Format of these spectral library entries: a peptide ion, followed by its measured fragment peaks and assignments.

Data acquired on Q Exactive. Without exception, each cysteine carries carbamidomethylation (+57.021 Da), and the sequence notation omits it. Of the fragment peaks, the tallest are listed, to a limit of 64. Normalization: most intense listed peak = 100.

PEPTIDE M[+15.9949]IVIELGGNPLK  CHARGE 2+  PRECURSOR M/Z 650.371
91.9903 (3)
110.0717 (6)
120.0810 (9)
124.1120 (4)
129.1023 (9) "y1-H2O"
130.0319 (2)
130.0863 (7) "y1-NH3"
133.0859 (3)
136.0754 (8)
141.1019 (8)
147.1124 (8) "y1"
152.1069 (2)
159.0915 (3)
169.1334 (29)
171.0765 (7)
173.1285 (10)
175.1192 (8)
183.1489 (2) "internal PL-CO"
185.1643 (6) "internal IV-CO"
187.1446 (3)
197.1282 (7) "b2-CH4SO"
199.1798 (3)
201.1232 (9)
211.1433 (6) "internal PL"
213.1598 (6) "internal IV"
216.0979 (8)
229.0934 (2) "internal GGN"
232.1405 (3)
233.1312 (100) "a2"
243.1335 (7) "internal IE"
260.1965 (2) "y2"
261.1260 (57) "b2"
268.1653 (8)
268.2032 (2)
278.1859 (2)
296.1975 (15) "b3-CH4SO"
332.1993 (4) "a3"
337.1253 (13)
357.2487 (23) "y3"
360.1942 (57) "b3"
360.2368 (3)
471.2197 (2)
471.2884 (3) "y4"
528.3132 (3) "y5"
531.3019 (9)
584.3036 (3) "b5-H2O"
585.3350 (29) "y6"
602.3124 (3)
630.3199 (3)
667.3508 (2)
694.3688 (14)
698.4175 (26) "y7"
765.4039 (13)
801.4297 (3)
809.4489 (9) "y8-H2O"
827.4601 (39) "y8"
928.4692 (16)
940.5421 (54) "y9"
1039.6130 (45) "y10"
1100.5149 (17)
1152.6859 (2) "y11"
1162.6703 (3)
1169.5327 (2)
1187.5499 (27)
Chance of being right: 0.99